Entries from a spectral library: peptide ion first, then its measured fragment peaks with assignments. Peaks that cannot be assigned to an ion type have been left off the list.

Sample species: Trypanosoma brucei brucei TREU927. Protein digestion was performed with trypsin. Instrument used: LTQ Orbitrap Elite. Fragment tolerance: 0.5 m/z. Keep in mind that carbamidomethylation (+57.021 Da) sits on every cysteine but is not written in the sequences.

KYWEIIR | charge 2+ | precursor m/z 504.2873
175.15; I=15 [y1]
274.17; I=6 [b2-H2O]
275.12; I=8 [b2-NH3]
288.19; I=7 [y2]
401.26; I=12 [y3]
530.40; I=17 [y4]
531.32; I=5 [y4 isotope]
716.44; I=79 [y5]
717.42; I=45 [y5 isotope]
833.56; I=6 [b6]
879.52; I=100 [y6]
880.49; I=38 [y6 isotope]
Probability: 99%